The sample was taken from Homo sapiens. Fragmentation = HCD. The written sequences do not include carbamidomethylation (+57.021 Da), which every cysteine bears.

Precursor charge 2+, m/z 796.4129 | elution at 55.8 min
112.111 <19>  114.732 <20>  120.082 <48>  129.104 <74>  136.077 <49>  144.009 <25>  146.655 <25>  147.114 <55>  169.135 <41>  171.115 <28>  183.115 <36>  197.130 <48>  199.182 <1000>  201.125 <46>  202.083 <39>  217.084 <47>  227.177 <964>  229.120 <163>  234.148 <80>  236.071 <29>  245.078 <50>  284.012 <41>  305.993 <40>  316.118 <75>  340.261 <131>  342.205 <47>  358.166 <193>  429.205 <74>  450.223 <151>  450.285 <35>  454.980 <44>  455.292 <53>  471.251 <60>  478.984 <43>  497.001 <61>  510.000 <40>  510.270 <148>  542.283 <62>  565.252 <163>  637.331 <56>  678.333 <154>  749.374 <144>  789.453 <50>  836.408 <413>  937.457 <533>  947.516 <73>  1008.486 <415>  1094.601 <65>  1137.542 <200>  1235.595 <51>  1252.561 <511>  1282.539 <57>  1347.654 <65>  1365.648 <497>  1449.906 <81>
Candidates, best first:
  LILDEATSALDSESK, 99%
Mods: none; Formula: C67H114N16O28; Precursor mass error: +7.8 ppm; Cleavages seen: 12 of 14; Protein's organism: Homo sapiens
Assignments: y1-H2O at 129.104, y1 at 147.114, a2 at 199.182, int. LD-CO at 201.125, int. SE at 217.084, b2 at 227.177, int. LD at 229.120, y2 at 234.148, int. DE at 245.078, int. DEA at 316.118, b3 at 340.261, int. ILD at 342.205, int. LDE at 358.166, int. LDEA at 429.205, y4 at 450.223, b4 at 455.292, int. ILDE at 471.251, y5 at 565.252, y6 at 678.333, y7 at 749.374, y8 at 836.408, y9 at 937.457, y10 at 1008.486, y11 at 1137.542, y12 at 1252.561, y13-H2O at 1347.654, y13 at 1365.648